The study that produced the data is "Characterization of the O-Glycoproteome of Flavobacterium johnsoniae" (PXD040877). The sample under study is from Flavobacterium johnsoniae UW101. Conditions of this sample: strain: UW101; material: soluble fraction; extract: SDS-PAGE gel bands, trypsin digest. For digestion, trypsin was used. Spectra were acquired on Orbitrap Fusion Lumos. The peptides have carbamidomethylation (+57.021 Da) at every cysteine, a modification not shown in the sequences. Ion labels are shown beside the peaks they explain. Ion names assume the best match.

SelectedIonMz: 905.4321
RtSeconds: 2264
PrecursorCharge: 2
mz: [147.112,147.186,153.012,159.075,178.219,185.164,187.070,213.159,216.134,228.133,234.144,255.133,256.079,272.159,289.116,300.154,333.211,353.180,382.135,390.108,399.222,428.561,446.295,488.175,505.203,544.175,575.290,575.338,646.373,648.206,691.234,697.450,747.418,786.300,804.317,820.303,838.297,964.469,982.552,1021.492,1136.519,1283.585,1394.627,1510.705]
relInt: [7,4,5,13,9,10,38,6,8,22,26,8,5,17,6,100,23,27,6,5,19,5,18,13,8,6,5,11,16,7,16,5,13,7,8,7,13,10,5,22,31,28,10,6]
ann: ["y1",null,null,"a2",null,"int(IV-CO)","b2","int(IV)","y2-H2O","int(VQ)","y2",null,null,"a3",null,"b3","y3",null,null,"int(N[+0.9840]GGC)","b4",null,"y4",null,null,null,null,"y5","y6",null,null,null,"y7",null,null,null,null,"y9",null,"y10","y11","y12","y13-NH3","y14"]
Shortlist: {"DAIVQFN[+0.9840]GGCTAEIVSK": "99%"}
Monoisotopic mass: 1808.8615 Da; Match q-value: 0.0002; Stretches of unproven order: D1-A2, G9-C10